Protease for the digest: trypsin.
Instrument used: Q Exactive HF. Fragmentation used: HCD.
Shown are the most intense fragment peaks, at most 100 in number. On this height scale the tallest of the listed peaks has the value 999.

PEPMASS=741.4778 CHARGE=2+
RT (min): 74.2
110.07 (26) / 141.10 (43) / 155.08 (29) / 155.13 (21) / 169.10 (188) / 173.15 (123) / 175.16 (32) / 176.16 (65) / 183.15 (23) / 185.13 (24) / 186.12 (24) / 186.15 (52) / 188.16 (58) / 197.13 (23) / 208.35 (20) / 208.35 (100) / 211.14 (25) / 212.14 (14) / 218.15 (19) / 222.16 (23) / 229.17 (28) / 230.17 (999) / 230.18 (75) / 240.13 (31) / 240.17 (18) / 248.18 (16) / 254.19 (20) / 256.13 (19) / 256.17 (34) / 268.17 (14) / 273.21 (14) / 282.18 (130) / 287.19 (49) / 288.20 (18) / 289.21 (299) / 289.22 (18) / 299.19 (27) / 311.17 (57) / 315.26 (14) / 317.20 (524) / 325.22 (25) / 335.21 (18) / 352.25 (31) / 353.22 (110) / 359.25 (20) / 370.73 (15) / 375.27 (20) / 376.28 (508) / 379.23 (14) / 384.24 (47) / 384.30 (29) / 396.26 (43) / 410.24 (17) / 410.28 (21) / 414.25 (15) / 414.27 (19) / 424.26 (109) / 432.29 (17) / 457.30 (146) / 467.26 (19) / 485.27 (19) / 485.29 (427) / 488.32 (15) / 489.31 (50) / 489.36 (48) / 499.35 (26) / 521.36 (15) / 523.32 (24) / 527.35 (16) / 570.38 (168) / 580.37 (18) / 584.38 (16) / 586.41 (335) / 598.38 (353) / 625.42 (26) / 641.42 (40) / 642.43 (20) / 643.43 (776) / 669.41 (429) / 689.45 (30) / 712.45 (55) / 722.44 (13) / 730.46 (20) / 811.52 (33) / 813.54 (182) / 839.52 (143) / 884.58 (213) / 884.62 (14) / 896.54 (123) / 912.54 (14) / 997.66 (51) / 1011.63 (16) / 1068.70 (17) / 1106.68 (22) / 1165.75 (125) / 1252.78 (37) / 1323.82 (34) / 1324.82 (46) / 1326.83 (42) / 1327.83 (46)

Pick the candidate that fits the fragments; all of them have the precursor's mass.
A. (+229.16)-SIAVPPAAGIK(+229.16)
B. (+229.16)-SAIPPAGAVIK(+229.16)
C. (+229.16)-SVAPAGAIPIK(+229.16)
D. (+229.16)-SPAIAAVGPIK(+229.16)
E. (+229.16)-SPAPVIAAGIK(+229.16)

D, that is, (+229.16)-SPAIAAVGPIK(+229.16). b and y ions with a match: 5 for A, 7 for B, 7 for C, 17 for D and 9 for E.

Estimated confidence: 99%
Annotation: 141.10 internal PA-CO, 155.08 internal GP, 169.10 internal PA, 183.15 internal PI-CO, 185.13 internal AI, 211.14 internal PI, 230.17 tag ion, 256.17 internal AIA, 268.17 internal GPI, 282.18 internal PAI, 289.21 a1, 317.20 b1, 353.22 internal PAIA, 359.25 y1-NH3, 376.28 y1, 414.25 b2, 424.26 internal PAIAA, 457.30 a3, 485.29 b3, 489.36 y2, 523.32 internal PAIAAV, 570.38 a4, 580.37 b4-H2O, 586.41 y3, 598.38 b4, 625.42 y4-H2O, 641.42 a5, 643.43 y4, 669.41 b5, 722.44 b6-H2O, 811.52 a7, 813.54 y6, 839.52 b7, 884.58 y7, 896.54 b8, 997.66 y8, 1068.70 y9, 1106.68 b10, 1165.75 y10